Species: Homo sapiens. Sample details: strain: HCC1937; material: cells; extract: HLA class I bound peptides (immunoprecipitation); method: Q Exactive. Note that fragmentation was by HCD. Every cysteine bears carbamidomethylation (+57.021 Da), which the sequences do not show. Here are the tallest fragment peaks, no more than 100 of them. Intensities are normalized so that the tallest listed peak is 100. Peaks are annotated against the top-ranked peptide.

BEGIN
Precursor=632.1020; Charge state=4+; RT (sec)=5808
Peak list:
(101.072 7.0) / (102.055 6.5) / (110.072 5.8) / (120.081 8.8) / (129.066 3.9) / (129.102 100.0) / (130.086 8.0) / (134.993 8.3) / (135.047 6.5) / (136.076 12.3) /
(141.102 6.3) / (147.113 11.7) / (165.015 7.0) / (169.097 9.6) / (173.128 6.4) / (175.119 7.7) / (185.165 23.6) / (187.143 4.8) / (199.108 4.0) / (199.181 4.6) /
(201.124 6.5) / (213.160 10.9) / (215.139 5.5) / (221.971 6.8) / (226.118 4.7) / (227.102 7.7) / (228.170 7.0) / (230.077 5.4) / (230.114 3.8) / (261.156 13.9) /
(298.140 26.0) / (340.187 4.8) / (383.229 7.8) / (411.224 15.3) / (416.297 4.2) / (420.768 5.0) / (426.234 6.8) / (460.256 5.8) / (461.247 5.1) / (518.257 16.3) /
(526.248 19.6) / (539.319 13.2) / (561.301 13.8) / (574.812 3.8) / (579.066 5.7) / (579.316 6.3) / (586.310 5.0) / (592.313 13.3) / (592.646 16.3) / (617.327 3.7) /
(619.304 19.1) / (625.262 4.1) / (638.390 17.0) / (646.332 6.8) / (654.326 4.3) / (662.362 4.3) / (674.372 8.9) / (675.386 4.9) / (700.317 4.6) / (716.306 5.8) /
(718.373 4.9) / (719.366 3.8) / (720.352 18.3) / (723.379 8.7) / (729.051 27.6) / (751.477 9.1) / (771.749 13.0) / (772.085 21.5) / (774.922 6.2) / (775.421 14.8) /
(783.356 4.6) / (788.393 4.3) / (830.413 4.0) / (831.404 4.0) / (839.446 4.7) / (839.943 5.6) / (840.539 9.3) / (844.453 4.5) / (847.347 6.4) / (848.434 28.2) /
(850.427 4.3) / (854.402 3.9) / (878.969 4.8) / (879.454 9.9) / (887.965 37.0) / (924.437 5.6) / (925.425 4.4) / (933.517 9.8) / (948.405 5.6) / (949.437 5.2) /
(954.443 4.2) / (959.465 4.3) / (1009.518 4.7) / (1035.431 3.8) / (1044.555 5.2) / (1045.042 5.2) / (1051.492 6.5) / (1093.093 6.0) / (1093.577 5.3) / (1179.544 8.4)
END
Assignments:
- 101.072: imm(Q)
- 102.055: imm(E)
- 129.102: y1-H2O
- 130.086: y1-NH3
- 147.113: y1
- 185.165: a2
- 213.160: b2
- 230.114: internal TGA
- 261.156: y2
- 298.140: internal PAE
- 340.187: internal EIP
- 411.224: internal PAEI
- 426.234: internal KPAE
- 518.257: y5
- 579.066: y21 4+
- 579.316: y21 4+ iso1
- 592.313: y16 3+
- 592.646: y16 3+ iso1
- 619.304: y6
- 638.390: b6
- 654.326: y12 2+
- 718.373: y13 2+
- 720.352: y7
- 729.051: y20 3+
- 751.477: b7
- 771.749: y21 3+
- 772.085: y21 3+ iso1
- 774.922: y14 2+
- 839.446: y15 2+
- 839.943: y15 2+ iso1
- 878.969: y16-H2O 2+
- 879.454: y16-NH3 2+
- 887.965: y16 2+
- 1044.555: y19 2+
- 1179.544: y11
Proposed sequence: IVKPAEIPELKKTETQTTGAENK
Confidence: 0.99
Chemical formula: C110H189N29O38
Calculated mass: 2524.3748 Da
Error: +1.6 ppm
Intensity explained: 54%
Cleavages seen: 15 of 22
Protein: Kanadaptin (SLC4A1AP, Q9BWU0)
Location: 523-545
Protein's organism: Homo sapiens
Measured neutral mass: 2524.379 Da
Residues the ladder does not order: I1-V2, A5-E6, T13-Q16, G19-E21